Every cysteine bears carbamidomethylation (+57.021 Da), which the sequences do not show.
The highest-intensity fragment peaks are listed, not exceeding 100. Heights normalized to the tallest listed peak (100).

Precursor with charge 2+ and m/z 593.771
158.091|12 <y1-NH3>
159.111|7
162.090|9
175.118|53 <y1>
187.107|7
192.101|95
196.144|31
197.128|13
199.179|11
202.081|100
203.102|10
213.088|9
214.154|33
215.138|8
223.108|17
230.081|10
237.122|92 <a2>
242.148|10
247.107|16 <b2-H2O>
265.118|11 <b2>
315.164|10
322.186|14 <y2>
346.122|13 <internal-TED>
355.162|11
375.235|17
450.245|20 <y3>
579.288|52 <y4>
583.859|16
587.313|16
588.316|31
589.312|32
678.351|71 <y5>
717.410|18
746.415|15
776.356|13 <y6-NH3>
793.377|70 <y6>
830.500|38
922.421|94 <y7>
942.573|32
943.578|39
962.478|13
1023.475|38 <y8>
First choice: YTEDVEQFR
Confidence: almost certain, 99%
Other possibilities: none in contention
Modifications: none
Molecular formula: C52H75N13O19
Calculated monoisotopic mass: 1185.5302 Da
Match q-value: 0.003
Observed mass: 1185.527 Da
Order not fixed by the main ion series: none

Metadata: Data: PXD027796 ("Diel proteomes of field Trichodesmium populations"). Sample details: organism: Trichodesmium; material: colonies of mixed morphology; setting: open ocean surface, subtropical Atlantic; extract: SDS protein extract, tryptic digest. The peptides come from proteins digested with trypsin. Instrument for these spectra: Q Exactive HF.